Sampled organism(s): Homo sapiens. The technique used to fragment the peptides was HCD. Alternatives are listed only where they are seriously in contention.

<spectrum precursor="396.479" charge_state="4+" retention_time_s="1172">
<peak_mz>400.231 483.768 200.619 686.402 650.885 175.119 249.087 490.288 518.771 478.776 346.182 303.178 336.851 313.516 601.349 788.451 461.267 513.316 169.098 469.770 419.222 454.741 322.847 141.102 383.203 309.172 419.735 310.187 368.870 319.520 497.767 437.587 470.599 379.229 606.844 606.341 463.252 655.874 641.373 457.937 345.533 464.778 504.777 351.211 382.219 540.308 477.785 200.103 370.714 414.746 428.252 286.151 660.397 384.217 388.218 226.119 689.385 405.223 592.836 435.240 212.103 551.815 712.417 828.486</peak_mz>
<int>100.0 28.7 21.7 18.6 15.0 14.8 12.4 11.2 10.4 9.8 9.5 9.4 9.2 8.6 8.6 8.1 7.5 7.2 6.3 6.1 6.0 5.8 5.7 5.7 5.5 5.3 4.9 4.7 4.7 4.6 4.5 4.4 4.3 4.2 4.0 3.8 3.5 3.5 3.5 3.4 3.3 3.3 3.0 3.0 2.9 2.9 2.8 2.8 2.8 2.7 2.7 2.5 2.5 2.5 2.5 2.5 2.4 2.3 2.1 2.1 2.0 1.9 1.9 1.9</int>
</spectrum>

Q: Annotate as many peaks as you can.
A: 141.102 = int(PA-CO), 169.098 = int(PA), 175.119 = y1, 200.103 = int(AQ), 200.619 = y3^2, 212.103 = b2, 226.119 = int(PQ), 286.151 = y2-NH3, 303.178 = y2, 310.187 = b6-H2O^2, 382.219 = y3-H2O, 383.203 = y3-NH3, 400.231 = y3, 457.937 = y12^3, 463.252 = b9-NH3^2, 490.288 = y13^3, 513.316 = y4, 551.815 = y9^2, 592.836 = y10-NH3^2, 601.349 = y10^2, 641.373 = y5, 650.885 = y11^2, 686.402 = y12^2, 712.417 = y6

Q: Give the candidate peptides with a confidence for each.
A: NPAVVRPHAQIPQR
Estimated confidence: confident, 99%
Competing matches: none close